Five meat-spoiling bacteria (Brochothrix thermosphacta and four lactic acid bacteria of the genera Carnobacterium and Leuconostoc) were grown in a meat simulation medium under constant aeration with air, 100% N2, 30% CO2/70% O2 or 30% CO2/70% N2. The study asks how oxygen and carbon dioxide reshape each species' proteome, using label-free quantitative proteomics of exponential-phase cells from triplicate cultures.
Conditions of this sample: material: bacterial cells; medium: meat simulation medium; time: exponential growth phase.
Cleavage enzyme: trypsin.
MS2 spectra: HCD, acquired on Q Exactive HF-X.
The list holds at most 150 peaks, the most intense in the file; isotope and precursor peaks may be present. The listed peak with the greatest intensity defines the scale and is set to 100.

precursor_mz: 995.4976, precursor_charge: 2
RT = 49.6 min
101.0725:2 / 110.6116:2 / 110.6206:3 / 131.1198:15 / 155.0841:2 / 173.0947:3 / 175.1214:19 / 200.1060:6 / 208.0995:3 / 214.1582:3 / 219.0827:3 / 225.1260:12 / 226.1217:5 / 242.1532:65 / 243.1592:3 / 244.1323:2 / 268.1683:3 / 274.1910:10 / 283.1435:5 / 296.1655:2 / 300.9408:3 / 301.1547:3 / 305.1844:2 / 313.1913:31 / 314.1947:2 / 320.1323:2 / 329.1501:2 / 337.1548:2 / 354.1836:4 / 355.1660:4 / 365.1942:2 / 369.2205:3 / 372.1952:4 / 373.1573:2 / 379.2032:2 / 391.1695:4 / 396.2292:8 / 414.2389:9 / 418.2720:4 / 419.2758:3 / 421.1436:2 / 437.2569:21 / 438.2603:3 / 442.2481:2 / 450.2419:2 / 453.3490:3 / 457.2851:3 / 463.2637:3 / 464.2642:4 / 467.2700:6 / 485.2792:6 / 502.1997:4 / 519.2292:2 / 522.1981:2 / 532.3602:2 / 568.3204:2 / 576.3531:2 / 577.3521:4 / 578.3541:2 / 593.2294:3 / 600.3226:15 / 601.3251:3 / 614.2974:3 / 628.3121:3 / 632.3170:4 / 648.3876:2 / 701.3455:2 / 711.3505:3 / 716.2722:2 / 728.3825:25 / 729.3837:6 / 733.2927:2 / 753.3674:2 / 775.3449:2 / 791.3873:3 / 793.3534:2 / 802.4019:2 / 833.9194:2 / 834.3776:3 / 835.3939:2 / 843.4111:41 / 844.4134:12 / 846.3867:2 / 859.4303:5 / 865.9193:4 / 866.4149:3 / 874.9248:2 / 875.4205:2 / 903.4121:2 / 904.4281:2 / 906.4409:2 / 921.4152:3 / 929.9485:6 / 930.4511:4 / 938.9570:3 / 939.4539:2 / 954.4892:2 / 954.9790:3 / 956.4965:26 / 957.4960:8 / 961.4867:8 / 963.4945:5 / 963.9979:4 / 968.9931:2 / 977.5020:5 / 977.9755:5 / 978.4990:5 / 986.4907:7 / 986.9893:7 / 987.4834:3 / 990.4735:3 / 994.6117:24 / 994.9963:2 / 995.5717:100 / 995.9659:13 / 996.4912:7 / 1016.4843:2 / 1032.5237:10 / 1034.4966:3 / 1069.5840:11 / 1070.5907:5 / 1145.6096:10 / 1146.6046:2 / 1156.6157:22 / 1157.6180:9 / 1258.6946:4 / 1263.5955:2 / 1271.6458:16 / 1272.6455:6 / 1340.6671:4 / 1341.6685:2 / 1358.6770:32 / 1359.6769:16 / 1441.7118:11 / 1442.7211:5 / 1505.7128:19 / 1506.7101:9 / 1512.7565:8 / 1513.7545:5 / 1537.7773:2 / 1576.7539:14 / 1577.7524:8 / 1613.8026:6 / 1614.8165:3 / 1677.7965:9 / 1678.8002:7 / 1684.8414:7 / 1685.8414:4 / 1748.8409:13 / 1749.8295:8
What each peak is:
175.1214,y1
274.1910,y2
437.2569,y3
600.3226,y4
728.3825,y5
843.4111,y6
956.4965,y7
1069.5840,y8
1156.6157,y9
1271.6458,y10
1358.6770,y11
1505.7128,y12
753.3674,y12²⁺
1576.7539,y13
1677.7965,y14
1748.8409,y15
874.9248,y15²⁺
938.9570,y16²⁺
242.1532,b2
313.1913,b3
414.2389,b4
485.2792,b5
632.3170,b6
834.3776,b8
921.4152,b9
1034.4966,b10
711.3505,y5-NH3
1340.6671,y11-H2O
1441.7118,y12-CH4SO
1512.7565,y13-CH4SO
1613.8026,y14-CH4SO
1684.8414,y15-CH4SO
865.9193,y15-H2O²⁺
929.9485,y16-H2O²⁺
225.1260,b2-NH3
296.1655,b3-NH3
396.2292,b4-H2O
467.2700,b5-H2O
568.3204,b6-CH4SO
1016.4843,b10-H2O
214.1582,a2
457.2851,a5
963.4945,prec-CH4SO²⁺
986.4907,prec-H2O²⁺
155.0841,AT-H2O internal
173.0947,AT internal
200.1060,QA internal
219.0827,AM[Oxidation] internal
226.1217,ATA-H2O internal
244.1323,ATA internal
283.1435,QAT-H2O internal
301.1547,QAT internal
320.1323,TAM[Oxidation] internal
372.1952,QATA internal
391.1695,ATAM[Oxidation] internal
421.1436,AM[Oxidation]SD internal
101.0725,Imm-Q
243.1592,b2 isotope
314.1947,b3 isotope
438.2603,y3 isotope
601.3251,y4 isotope
729.3837,y5 isotope
844.4134,y6 isotope
866.4149,y15-H2O²⁺ isotope
875.4205,y15²⁺ isotope
930.4511,y16-H2O²⁺ isotope
939.4539,y16²⁺ isotope
957.4960,y7 isotope
963.9979,prec-CH4SO²⁺ isotope
986.9893,prec-H2O²⁺ isotope
987.4834,prec-H2O²⁺ 2nd isotope
1070.5907,y8 isotope
1157.6180,y9 isotope
1272.6455,y10 isotope
1341.6685,y11-H2O isotope
1359.6769,y11 isotope
1442.7211,y12-CH4SO isotope
1506.7101,y12 isotope
1513.7545,y13-CH4SO isotope
1577.7524,y13 isotope
1614.8165,y14-CH4SO isotope
1678.8002,y14 isotope
1685.8414,y15-CH4SO isotope
1749.8295,y15 isotope
Peptide call: IQATAM[Oxidation]SDSLIDQYYVR
Probability: 0.99
PTMs: oxidation on M6
Molecular formula: C86H136N22O30S
Mass error: +14.7 ppm
Source protein: DEAD-box ATP-dependent RNA helicase CshA (cshA, A0AAW9JPV5)
Precursor neutral mass: 1988.981 Da
Stretches of unproven order: none